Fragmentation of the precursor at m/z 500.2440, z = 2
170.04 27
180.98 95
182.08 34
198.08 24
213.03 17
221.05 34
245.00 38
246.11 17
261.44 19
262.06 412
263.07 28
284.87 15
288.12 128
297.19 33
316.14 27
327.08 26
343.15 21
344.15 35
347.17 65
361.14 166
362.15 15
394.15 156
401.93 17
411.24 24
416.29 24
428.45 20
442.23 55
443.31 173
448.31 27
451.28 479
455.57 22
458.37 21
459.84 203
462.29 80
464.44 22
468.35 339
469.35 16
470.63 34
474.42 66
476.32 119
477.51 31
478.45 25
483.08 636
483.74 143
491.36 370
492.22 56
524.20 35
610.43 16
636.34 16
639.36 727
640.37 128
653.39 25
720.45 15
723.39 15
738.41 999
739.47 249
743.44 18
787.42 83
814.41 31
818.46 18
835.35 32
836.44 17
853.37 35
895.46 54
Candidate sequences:
#1 NM[Oxidation]VYETVK	very high
Modifications: oxidation on M2
Molecular formula: C43H70N10O15S
Theoretical neutral mass: 998.4743 Da
Cleavages seen: 6 of 7
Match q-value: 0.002
Precursor neutral mass: 998.473 Da
Cleavage: one end was not made by the enzyme
Order not fixed by the main ion series: T6-V7
Labelled peaks: {"b2-NH3": 245.00, "b2": 262.06, "b3-H2O": 343.15, "b3-NH3": 344.15, "y3": 347.17, "b3": 361.14, "b3 M+1": 362.15, "y7++": 443.31, "y4": 476.32, "y4 M+1": 477.51, "precursor-H2O++": 491.36, "b4": 524.20, "y5": 639.36, "y5 M+1": 640.37, "b5": 653.39, "y6": 738.41, "y6 M+1": 739.47, "b7-H2O": 835.35, "b7": 853.37}

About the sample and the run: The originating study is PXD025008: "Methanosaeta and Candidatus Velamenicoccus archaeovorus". Experimental condition: run type: fraction series; organism: Methanosaeta and Candidatus Velamenicoccus archaeovorus (enrichment culture); material: cells; medium: methanogenic medium with limonene as carbon source; fraction: gel slice 10. Proteins were cut into peptides with trypsin. Precursors were fragmented using CID; instrument: LTQ Orbitrap Velos. Expect fragment mass errors of up to 0.5 m/z.